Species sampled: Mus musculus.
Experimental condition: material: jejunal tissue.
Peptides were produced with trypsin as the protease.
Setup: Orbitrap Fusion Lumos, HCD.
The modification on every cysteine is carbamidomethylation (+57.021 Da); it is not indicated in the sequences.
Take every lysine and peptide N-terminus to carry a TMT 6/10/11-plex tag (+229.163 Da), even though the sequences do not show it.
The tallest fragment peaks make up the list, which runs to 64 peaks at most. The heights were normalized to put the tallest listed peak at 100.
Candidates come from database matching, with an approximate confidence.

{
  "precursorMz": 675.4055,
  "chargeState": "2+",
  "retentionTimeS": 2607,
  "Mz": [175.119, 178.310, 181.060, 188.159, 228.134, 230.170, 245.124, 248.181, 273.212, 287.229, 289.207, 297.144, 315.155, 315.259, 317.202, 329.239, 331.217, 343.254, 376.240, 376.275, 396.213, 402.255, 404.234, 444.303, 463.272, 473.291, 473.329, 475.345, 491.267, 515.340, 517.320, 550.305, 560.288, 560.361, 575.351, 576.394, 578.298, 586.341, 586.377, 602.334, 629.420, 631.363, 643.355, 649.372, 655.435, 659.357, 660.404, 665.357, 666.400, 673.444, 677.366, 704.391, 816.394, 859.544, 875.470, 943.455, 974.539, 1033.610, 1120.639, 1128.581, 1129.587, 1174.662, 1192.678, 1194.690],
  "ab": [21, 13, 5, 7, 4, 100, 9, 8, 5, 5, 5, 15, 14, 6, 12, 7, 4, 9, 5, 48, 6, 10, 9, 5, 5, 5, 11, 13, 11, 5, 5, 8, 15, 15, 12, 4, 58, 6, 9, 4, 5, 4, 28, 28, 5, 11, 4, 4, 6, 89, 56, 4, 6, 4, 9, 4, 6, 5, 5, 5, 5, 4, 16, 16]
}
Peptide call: SSSSVPTVK (0.99)
Formula: C53[13C]8H106N12[15N]2O19
Matched intensity: 61%
Cleavages seen: 8 of 8
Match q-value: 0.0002
Protein: Methylmalonate-semialdehyde/malonate-semialdehyde dehydrogenase [acylating], mitochondrial (Aldh6a1, Q9EQ20)
Taxon: Mus musculus
Measured neutral mass: 1348.796 Da
Termini: one end was not made by the enzyme
Order not fixed by the main ion series: none
Annotation: intact tag = 230.170, a1 = 289.207, b1 = 317.202, a2 = 376.240, y1 = 376.275, b2 = 404.234, a3 = 463.272, y2 = 475.345, b3 = 491.267, a4 = 550.305, b4-H2O = 560.288, y3 = 576.394, b4 = 578.298, a5 = 649.372, y4-H2O = 655.435, b5-H2O = 659.357, precursor-H2O(2+) = 666.400, y4 = 673.444, b5 = 677.366, y6 = 859.544, b7 = 875.470, b8 = 974.539, y8 = 1033.610